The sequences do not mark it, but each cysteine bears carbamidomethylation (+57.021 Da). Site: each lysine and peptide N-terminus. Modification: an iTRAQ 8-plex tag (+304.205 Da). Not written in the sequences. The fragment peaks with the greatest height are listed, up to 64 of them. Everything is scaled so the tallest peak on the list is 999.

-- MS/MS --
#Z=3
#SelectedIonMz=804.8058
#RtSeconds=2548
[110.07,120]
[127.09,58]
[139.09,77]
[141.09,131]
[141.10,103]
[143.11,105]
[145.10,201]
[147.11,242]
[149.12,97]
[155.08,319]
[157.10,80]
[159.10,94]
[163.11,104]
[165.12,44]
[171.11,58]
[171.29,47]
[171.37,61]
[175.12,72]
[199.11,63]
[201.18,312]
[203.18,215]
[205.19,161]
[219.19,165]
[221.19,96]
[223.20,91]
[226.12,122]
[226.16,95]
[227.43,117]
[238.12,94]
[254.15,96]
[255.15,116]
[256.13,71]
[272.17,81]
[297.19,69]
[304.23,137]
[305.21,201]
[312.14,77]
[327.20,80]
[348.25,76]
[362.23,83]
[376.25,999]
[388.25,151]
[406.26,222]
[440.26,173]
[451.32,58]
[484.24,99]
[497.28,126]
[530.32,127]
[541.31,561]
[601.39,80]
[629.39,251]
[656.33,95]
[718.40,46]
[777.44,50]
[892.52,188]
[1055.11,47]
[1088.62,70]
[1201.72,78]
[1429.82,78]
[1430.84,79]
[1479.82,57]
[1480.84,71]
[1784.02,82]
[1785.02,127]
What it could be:
* APGVPTGVEVLKDTPAPR (confidence 99%)
Chemical formula: C94[13C]14H182N28[15N]2O31; Monoisotopic mass: 2411.3998 Da; Precursor mass error: -1.7 ppm; Matched intensity: 42%; Source protein: Sulfotransferase (LOC102183750, A0A452F929); Location: 86-103; Species: Capra hircus
Peak assignments:
* 175.12 = y1
* 238.12 = internal PTG-18
* 254.15 = internal PGV
* 255.15 = y2-17
* 256.13 = internal PTG
* 272.17 = y2
* 348.25 = a1
* 376.25 = b1
* 440.26 = y4
* 484.24 = internal PTGVE
* 530.32 = b3
* 541.31 = y5
* 629.39 = b4
* 656.33 = y6
* 892.52 = y14(2+)
* 1088.62 = y7
* 1201.72 = y8
* 1429.82 = y10
* 1430.84 = y10 13C
* 1784.02 = y14
* 1785.02 = y14 13C

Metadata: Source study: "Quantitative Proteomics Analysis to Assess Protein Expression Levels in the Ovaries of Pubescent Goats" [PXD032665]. Organism: Capra hircus. Peptides were generated by digestion with trypsin. The instrument in this experiment was Q Exactive HF.